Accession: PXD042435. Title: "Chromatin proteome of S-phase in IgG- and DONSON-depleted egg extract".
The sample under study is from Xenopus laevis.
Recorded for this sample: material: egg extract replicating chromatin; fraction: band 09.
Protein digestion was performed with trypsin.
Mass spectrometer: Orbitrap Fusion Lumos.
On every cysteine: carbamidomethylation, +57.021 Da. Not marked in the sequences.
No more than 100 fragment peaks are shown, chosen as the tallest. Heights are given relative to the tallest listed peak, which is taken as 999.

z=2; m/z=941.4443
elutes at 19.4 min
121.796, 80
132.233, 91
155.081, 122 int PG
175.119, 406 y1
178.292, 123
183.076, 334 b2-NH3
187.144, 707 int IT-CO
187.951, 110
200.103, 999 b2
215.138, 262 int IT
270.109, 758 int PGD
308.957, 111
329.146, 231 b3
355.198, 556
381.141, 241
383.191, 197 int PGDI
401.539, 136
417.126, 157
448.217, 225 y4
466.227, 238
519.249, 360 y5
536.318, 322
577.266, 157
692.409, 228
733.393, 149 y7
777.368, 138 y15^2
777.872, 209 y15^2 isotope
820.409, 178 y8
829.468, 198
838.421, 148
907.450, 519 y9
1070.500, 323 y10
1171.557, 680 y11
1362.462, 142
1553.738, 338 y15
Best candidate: AQEPGDITYSSTLAGSER
Match confidence: 0.99
Modified residues: none | Chemical formula: C78H124N22O32 | Calculated mass: 1880.8752 Da | Backbone bonds with an ion: 10 of 17 | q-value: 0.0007 | Protein: LOC398743 protein (upk3a.L, Q75W53) | Protein positions: 241-258 | Species: Xenopus laevis | Measured neutral mass: 1880.874 Da